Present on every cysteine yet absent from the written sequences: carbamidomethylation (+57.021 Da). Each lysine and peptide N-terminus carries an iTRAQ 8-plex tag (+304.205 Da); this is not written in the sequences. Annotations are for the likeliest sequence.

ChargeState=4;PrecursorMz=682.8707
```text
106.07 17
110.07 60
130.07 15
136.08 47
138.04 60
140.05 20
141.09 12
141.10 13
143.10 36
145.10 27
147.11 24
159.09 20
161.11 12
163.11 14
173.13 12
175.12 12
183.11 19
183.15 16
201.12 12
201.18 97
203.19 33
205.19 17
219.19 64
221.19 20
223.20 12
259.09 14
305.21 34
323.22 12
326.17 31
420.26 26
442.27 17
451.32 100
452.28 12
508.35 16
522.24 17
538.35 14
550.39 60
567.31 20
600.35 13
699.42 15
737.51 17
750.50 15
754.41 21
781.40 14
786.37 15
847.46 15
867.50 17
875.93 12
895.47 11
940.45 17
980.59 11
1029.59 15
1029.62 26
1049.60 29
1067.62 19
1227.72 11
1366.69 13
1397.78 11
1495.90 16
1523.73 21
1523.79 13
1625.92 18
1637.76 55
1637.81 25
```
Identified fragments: 451.32 y1 +K; 550.39 y2 +V; 750.50 y4 +SI; 452.28 b1 +F; 567.31 b2 +D; 781.40 b4 +VD; 1523.73 b10; 1637.76 b11 +N; 875.93 b12++ +I; 940.45 b13++ +E; 305.21 cleaved tag
Sequence: FDVDERDNVENIEVSIVK
How sure: 99%
Formula: C105[13C]14H194N30[15N]2O40
Calculated monoisotopic mass: 2727.4540 Da
Mass error: -0.1 ppm
Explained intensity: 23%
Backbone bonds with an ion: 10 of 17
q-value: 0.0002
Order not fixed by the main ion series: V3-D4, E5-E10, S15-I16

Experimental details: Species of origin: Arachis hypogaea. Sample conditions: run type: fraction series; material: shell; extract: high-pH reversed-phase peptide fraction; itraq channels: mixed treatment conditions. Protease for the digest: trypsin. The instrument used was TripleTOF 5600.